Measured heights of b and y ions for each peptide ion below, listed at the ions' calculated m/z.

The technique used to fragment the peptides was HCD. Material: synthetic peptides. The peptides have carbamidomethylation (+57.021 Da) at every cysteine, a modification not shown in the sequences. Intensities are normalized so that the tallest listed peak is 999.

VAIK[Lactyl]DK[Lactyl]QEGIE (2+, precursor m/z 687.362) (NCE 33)
148.0604(999) (y1)
171.1128(516) (b2)
261.1445(363) (y2)
284.1969(100) (b3)
400.2316(83) (b6++)
447.2086(77) (y4)
464.2609(127) (b7++)
484.3130(393) (b4)
528.7822(97) (b8++)
557.2930(64) (b9++)
599.3399(290) (b5)
799.4560(414) (b6)
927.5146(208) (b7)
1056.5571(158) (b8)
1113.5786(392) (b9)

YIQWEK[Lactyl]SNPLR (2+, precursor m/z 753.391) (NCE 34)
175.1190(999) (y1)
277.1547(389) (b2)
288.2030(256) (y2)
385.2558(376) (y3)
405.2133(234) (b3)
499.2987(197) (y4)
586.3307(567) (y5)
786.4468(640) (y6)
915.4894(565) (y7)
1101.5687(688) (y8)
1229.6273(352) (y9)

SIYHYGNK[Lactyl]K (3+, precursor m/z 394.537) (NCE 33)
147.1128(241) (y1)
201.1234(93) (b2)
347.2289(358) (y2)
364.1867(32) (b3)
409.7114(710) (y6++)
461.2718(103) (y3)
491.2431(131) (y7++)
518.2933(562) (y4)
547.7851(18) (y8++)
681.3566(999) (y5)
818.4155(148) (y6)
835.3734(40) (b7)

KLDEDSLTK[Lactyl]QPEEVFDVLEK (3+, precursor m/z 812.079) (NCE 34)
147.1128(216) (y1)
242.1863(36) (b2)
276.1554(207) (y2)
302.1711(150) (y5++)
357.2133(111) (b3)
389.2395(171) (y3)
486.2558(52) (b4)
488.3079(200) (y4)
551.7850(50) (b9++)
601.2828(146) (b5)
602.8084(207) (y10++)
603.3348(112) (y5)
688.3148(98) (b6)
750.4033(301) (y6)
801.3989(327) (b7)
849.4716(221) (y7)
902.4465(500) (b8)
916.4517(130) (b15++)
978.5142(332) (y8)
1102.5626(222) (b9)
1107.5569(185) (y9)
1204.6096(999) (y10)
1230.6212(244) (b10)
1332.6682(47) (y11)

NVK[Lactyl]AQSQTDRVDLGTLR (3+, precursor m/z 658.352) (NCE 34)
175.1190(181) (y1)
214.1186(92) (b2)
288.2030(47) (y2)
389.2507(13) (y3)
414.2347(155) (b3)
446.2722(21) (y4)
465.2800(126) (y8++)
485.2718(17) (b4)
559.3562(304) (y5)
573.3173(32) (y10++)
637.3466(57) (y11++)
674.3832(20) (y6)
680.8626(178) (y12++)
744.8919(276) (y13++)
773.4516(19) (y7)
780.4105(851) (y14++)
880.4685(999) (y15++)
929.5527(30) (y8)
930.0027(21) (y16++)

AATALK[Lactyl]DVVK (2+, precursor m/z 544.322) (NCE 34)
143.0815(273) (b2)
147.1128(504) (y1)
244.1292(221) (b3)
246.1812(134) (y2)
315.1663(60) (b4)
345.2496(126) (y3)
387.2420(150) (y6++)
422.7606(74) (y7++)
428.2504(28) (b5)
460.2766(260) (y4)
473.2844(32) (y8++)
660.3926(710) (y5)
773.4767(999) (y6)
844.5139(631) (y7)
945.5615(356) (y8)
1016.5986(36) (y9)

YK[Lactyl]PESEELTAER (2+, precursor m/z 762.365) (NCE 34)
175.1190(146) (y1)
304.1616(8) (y2)
364.1867(120) (b2)
375.1987(9) (y3)
476.2463(29) (y4)
580.7751(87) (y10++)
589.3304(33) (y5)
680.8332(12) (y11++)
718.3730(46) (y6)
847.4156(39) (y7)
934.4476(171) (y8)
1063.4902(70) (y9)
1160.5430(999) (y10)

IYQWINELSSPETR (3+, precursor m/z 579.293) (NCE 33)
175.1190(366) (y1)
251.6346(232) (y4++)
276.1666(326) (y2)
277.1547(102) (b2)
405.2092(247) (y3)
405.2133(247) (b3)
502.2620(564) (y4)
589.2940(329) (y5)
591.2925(207) (b4)
676.3260(999) (y6)
789.4101(168) (y7)
818.4196(98) (b6)
947.4622(83) (b7)
1032.4956(120) (y9)

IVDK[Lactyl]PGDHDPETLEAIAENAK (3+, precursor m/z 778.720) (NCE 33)
147.1128(202) (y1)
213.1598(437) (b2)
218.1499(172) (y2)
328.1867(146) (b3)
332.1928(283) (y3)
461.2354(237) (y4)
528.3028(127) (b4)
532.2725(741) (y5)
638.2962(29) (b11++)
645.3566(397) (y6)
688.8201(48) (b12++)
716.3937(537) (y7)
769.3783(95) (y14++)
845.4363(495) (y8)
855.4025(52) (y16++)
903.9288(999) (y17++)
934.4629(30) (b8)
958.5204(183) (y9)
1003.9869(157) (y18++)
1049.4899(166) (b9)
1059.5681(194) (y10)
1061.5004(344) (y19++)
1111.0345(123) (y20++)
1188.6107(55) (y11)
1275.5852(177) (b11)
1285.6635(697) (y12)
1376.6328(86) (b12)
1400.6903(118) (y13)
1537.7493(43) (y14)
1806.8505(58) (y17)

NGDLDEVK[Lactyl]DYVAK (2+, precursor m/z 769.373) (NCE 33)
147.1128(227) (y1)
172.0717(18) (b2)
218.1499(460) (y2)
317.2183(254) (y3)
480.2816(414) (y4)
595.3086(457) (y5)
795.4247(819) (y6)
894.4931(554) (y7)
1023.5357(495) (y8)
1138.5626(999) (y9)
1251.6467(130) (y10)
1366.6737(55) (y11)
1423.6951(55) (y12)

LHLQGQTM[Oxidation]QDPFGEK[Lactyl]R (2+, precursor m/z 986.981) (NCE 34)
175.1190(247) (y1)
251.1503(879) (b2)
364.2343(333) (b3)
375.2350(121) (y2)
492.2929(67) (b4)
561.2991(87) (y4)
677.3729(70) (b6)
805.4203(999) (y6)
920.4472(68) (y7)
1168.5415(58) (b10)
1481.6689(54) (y12)
1722.8115(39) (y14)

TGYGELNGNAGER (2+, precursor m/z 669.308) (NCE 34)
159.0764(209) (b2)
175.1190(633) (y1)
304.1616(95) (y2)
322.1397(130) (b3)
361.1830(102) (y3)
379.1612(64) (b4)
432.2201(72) (y4)
508.2038(369) (b5)
546.2631(69) (y5)
603.2845(999) (y6)
621.2878(55) (b6)